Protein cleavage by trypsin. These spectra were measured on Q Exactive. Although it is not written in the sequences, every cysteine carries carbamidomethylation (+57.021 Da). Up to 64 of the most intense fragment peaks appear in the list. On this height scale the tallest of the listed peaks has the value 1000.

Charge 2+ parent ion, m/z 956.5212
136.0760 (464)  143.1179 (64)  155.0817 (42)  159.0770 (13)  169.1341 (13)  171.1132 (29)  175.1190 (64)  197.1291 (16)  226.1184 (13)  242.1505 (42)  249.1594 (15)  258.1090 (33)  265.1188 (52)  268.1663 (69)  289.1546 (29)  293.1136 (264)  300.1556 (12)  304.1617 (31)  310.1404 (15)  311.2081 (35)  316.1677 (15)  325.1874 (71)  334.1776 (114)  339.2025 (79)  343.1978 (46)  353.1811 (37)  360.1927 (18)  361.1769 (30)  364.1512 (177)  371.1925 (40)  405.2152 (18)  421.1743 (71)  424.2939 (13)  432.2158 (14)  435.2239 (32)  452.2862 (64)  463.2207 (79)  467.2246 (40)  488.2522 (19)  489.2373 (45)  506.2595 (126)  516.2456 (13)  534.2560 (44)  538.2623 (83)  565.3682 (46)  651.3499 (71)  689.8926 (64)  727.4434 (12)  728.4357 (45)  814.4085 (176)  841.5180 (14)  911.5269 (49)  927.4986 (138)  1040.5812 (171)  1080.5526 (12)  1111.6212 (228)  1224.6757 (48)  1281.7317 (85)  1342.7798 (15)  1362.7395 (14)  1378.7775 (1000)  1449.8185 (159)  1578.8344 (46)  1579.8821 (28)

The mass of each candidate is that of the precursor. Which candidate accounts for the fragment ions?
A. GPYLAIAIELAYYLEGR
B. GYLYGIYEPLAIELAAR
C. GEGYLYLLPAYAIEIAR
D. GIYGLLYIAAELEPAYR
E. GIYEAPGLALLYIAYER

E fits best.

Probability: 99%
Identified fragments: imm Y (136.0760) | a2 (143.1179) | int. PG (155.0817) | b2 (171.1132) | y1 (175.1190) | int. APG (226.1184) | int. GLA (242.1505) | int. YE-28 (265.1188) | int. PGL (268.1663) | int. YE (293.1136) | y2 (304.1617) | b3-18 (316.1677) | b3 (334.1776) | int. APGL (339.2025) | int. YEA (364.1512) | a4 (435.2239) | int. PGLAL (452.2862) | b4 (463.2207) | y3 (467.2246) | a5 (506.2595) | b5-18 (516.2456) | b5 (534.2560) | y4 (538.2623) | y5 (651.3499) | y12^2 (689.8926) | y6 (814.4085) | y7 (927.4986) | y8 (1040.5812) | y9 (1111.6212) | y11 (1281.7317) | y12 (1378.7775) | y13 (1449.8185) | y14 (1578.8344)